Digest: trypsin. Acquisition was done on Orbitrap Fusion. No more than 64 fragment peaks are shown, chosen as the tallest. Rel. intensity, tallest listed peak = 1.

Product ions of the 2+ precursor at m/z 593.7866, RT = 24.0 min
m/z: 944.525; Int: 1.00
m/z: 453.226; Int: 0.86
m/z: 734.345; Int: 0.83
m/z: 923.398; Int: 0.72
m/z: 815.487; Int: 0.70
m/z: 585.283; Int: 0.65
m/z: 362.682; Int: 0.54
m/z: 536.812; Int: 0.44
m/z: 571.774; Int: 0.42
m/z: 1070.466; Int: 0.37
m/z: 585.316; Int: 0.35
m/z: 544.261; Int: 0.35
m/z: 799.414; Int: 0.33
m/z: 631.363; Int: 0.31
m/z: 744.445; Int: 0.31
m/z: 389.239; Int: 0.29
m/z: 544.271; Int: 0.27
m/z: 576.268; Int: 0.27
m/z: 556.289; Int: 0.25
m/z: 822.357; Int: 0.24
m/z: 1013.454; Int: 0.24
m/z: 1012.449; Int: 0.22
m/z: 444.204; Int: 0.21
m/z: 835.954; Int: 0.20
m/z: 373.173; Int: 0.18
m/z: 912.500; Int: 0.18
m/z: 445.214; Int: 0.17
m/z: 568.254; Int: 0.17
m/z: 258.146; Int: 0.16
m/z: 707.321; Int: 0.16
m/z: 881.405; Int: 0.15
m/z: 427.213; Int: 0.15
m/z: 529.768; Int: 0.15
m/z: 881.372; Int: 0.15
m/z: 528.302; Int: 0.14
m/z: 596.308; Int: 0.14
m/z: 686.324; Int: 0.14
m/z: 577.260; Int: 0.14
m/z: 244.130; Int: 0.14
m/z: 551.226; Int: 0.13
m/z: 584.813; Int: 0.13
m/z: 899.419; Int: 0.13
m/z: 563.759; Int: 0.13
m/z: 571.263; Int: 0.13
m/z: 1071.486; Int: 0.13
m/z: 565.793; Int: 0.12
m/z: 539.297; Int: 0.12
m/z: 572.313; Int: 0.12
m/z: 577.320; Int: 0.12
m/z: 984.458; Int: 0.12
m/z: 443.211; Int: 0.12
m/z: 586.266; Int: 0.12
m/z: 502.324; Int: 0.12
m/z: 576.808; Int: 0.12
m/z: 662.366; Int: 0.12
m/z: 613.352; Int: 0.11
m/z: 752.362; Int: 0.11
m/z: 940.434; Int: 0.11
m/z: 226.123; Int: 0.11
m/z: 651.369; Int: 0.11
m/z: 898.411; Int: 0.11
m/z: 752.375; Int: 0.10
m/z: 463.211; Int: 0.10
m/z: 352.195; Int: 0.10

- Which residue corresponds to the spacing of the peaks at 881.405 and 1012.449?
  The observed gap, 131.044, agrees with the residue mass of methionine (M), 131.040.

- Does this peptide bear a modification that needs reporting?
  No, there is none to report.

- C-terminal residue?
  Arginine, R.

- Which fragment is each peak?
  - y3, 453.226
- y4, 568.254
- y5^2+, 362.682
- y7, 940.434
- y8^2+, 544.261
- b4, 463.211
- b6, 734.345
- b7, 881.405
- b8, 1012.449
- y4-NH3, 551.226
- y5-NH3, 707.321
- y6-NH3, 822.357
- y7-NH3, 923.398
- y8-NH3, 1070.466
- b4-H2O, 445.214
- a8, 984.458
- parent-NH3^2+, 585.283
- b8 iso1, 1013.454

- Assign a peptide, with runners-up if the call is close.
  #1 VFTDRDFMR, 99%